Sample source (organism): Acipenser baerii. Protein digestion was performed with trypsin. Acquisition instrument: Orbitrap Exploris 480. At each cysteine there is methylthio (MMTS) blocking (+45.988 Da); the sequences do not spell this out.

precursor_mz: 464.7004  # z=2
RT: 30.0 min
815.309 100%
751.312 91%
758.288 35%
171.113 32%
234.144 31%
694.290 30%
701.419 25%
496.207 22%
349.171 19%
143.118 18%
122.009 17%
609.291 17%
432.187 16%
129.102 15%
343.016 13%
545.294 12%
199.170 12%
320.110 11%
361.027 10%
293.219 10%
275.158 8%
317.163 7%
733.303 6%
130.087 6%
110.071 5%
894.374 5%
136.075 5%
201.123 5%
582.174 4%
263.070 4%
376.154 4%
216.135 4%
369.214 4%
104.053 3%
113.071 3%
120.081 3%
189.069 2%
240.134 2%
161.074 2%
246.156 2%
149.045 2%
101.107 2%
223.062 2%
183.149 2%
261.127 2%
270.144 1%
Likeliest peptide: LGCLM(ox)DSK (near certain)
Mods: oxidation on M5; Elemental formula: C36H65N9O13S3; Theoretical neutral mass: 927.3864 Da; Share of listed intensity explained: 72%; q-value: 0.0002; Precursor neutral mass: 927.386 Da; Stretches of unproven order: S7-K8
Peak annotations:
101.107 → K immonium
104.053 → M immonium
129.102 → y1-H2O
130.087 → y1-NH3
143.118 → a2
171.113 → b2
216.135 → y2-H2O
234.144 → y2
261.127 → internal LM(ox)
263.070 → internal M(ox)D
320.110 → b3
349.171 → y3
376.154 → internal LM(ox)D
496.207 → y4
545.294 → y5-CH4SO
609.291 → y5
694.290 → y6-CH4SO
751.312 → y7-CH4SO
758.288 → y6
815.309 → y7